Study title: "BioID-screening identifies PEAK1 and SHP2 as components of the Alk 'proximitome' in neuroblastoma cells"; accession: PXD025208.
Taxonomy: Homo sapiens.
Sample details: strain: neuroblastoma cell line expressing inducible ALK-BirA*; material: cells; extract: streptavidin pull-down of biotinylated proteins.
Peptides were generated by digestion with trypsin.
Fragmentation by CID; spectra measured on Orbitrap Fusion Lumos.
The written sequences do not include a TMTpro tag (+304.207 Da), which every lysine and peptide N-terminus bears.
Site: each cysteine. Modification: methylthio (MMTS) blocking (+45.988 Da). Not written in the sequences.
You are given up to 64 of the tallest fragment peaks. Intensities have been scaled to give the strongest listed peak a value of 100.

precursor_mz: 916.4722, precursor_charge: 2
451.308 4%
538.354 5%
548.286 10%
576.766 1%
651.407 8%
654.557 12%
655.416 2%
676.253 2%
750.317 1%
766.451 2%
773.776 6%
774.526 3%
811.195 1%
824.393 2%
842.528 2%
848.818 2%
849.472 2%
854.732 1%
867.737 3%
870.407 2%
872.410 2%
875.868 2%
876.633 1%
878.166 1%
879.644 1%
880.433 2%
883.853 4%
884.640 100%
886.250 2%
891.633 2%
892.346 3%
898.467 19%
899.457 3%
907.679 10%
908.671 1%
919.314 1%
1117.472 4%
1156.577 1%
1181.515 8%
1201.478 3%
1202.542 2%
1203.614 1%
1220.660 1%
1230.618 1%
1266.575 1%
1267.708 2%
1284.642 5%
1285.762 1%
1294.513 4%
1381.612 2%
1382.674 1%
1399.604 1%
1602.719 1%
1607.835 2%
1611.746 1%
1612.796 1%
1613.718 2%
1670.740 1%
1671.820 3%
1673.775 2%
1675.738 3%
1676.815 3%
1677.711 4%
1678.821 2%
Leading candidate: GADQNEM(ox)DISK - 0.90
Monoisotopic mass: 1830.9279 Da
Share of listed intensity explained: 16%
Backbone bonds with an ion: 7 of 10
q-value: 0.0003
Protein's organism: Homo sapiens
Observed mass: 1830.930 Da
Order taken from the database: G1-A2, N5-M7
Annotated peaks: y1 = 451.308, y2 = 538.354, y3 = 651.407, y4 = 766.451, y7 = 1156.577, y8 = 1284.642, y9 = 1399.604, b3 = 548.286, b8 = 1181.515, b10 = 1381.612, y8-H2O = 1266.575, y9-NH3 = 1382.674